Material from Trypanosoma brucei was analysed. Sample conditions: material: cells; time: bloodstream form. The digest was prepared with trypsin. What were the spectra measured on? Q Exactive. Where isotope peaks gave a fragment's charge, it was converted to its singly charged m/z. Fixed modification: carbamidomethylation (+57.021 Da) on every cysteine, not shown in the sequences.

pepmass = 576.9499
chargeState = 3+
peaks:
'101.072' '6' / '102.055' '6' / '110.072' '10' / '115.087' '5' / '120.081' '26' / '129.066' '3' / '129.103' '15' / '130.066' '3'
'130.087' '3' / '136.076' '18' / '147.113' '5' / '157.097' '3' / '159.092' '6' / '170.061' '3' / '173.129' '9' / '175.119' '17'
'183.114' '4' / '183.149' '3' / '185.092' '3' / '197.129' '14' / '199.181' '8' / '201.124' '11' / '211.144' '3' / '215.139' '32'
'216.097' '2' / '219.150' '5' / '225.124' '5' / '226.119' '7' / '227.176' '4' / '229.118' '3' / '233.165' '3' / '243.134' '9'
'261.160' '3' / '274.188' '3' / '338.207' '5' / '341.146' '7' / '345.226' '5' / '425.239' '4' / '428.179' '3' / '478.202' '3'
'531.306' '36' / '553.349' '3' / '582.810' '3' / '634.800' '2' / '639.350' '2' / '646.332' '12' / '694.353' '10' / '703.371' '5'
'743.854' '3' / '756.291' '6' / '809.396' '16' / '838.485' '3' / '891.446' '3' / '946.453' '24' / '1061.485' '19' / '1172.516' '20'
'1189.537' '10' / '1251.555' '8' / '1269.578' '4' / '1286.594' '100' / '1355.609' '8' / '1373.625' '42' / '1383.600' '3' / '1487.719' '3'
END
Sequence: ELLSPQDHYDWGLR
Reliability: almost certain
Other candidates: none in contention
Modified residues: none
Matched intensity: 77%
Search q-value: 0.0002
Protein: Dynein heavy chain, putative (Tb11.02.0760, Q386I6)
Residues: 2081-2094
Organism: Trypanosoma brucei
Neutral mass: 1727.828 Da
Order not shown by the fragments: E1-L2, G12-L13
Labelled peaks: 101.072 -> immonium Q; 102.055 -> a1; 110.072 -> immonium H; 136.076 -> immonium Y; 157.097 -> internal SP-CO; 159.092 -> immonium W; 173.129 -> internal LS-CO; 175.119 -> y1; 183.114 -> internal LS-H2O; 185.092 -> internal SP; 199.181 -> internal LL-CO; 201.124 -> internal LS; 215.139 -> a2; 225.124 -> b2-H2O; 226.119 -> internal PQ; 227.176 -> internal LL; 243.134 -> b2; 338.207 -> b3-H2O; 341.146 -> internal PQD; 345.226 -> y3; 425.239 -> b4-H2O; 428.179 -> internal SPQD; 478.202 -> internal PQDH; 531.306 -> y4; 634.800 -> y10-H2O^2+; 646.332 -> y5; 743.854 -> y12^2+; 756.291 -> internal PQDHYD; 809.396 -> y6; 946.453 -> y7; 1061.485 -> y8; 1172.516 -> y9-NH3; 1189.537 -> y9; 1269.578 -> y10-NH3; 1286.594 -> y10; 1355.609 -> y11-H2O; 1373.625 -> y11